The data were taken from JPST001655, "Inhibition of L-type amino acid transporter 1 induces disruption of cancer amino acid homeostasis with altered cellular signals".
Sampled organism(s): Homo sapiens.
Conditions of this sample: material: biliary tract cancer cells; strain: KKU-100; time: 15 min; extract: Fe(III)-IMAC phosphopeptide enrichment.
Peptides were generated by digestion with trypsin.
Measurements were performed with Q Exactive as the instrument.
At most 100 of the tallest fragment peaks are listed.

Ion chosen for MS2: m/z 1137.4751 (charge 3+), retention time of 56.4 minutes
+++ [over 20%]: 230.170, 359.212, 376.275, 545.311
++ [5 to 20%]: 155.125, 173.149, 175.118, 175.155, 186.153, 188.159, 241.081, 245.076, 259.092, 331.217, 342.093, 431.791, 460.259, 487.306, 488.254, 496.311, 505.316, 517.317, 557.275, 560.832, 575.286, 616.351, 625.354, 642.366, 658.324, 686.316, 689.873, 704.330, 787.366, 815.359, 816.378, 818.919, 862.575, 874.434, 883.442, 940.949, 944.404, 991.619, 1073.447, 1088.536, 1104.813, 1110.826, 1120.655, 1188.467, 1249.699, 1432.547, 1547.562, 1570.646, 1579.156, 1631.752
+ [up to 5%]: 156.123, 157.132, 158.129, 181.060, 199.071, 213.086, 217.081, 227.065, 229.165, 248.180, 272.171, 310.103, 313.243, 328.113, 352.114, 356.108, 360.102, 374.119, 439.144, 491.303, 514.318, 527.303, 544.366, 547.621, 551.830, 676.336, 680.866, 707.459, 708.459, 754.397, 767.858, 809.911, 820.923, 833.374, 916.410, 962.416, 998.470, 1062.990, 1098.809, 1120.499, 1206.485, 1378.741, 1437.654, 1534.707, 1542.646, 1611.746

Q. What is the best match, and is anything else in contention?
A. [TMT6plex]-EES[Phospho]EEEEDEDDEEEEEEEK[TMT6plex]EK[TMT6plex]
Assignment confidence: 99%

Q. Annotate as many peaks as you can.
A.
int(ED-CO)	217.081
int(ED-H2O)	227.065
whole tag	230.170
int(EE-H2O)	241.081
int(ED)	245.076
int(EE)	259.092
a1	331.217
int(DED-H2O)	342.093
int(EED-H2O)	356.108
b1	359.212
int(DED)	360.102
int(EED)	374.119
y1	376.275
y3²⁺	431.791
a2	460.259
y2-H2O	487.306
b2	488.254
y4²⁺	496.311
y2	505.316
y5-H2O²⁺	551.830
b3-H3PO4	557.275
y5²⁺	560.832
y6-H2O²⁺	616.351
y6²⁺	625.354
y7-H2O²⁺	680.866
b4-H3PO4	686.316
y7²⁺	689.873
y8²⁺	754.397
y9-H2O²⁺	809.911
b5-H3PO4	815.359
y9²⁺	818.919
y3	862.575
y10-H2O²⁺	874.434
y10²⁺	883.442
y11²⁺	940.949
b6-H3PO4	944.404
y4	991.619
y12²⁺	998.470
y13²⁺	1062.990
b7-H3PO4	1073.447
parent-H3PO4³⁺	1104.813
y14²⁺	1120.499
y5	1120.655
b8-H3PO4	1188.467
y6	1249.699
y7	1378.741
b10-H3PO4	1432.547
b11-H3PO4	1547.562

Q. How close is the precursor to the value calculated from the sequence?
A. The expected m/z is 1137.4764, making the error -1.1 ppm.

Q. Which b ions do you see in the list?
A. b1 and b2.

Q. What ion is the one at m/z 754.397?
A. Ion y8²⁺ is the peak at m/z 754.397: the last 8 residues (EEEEEKEK), charge 2+.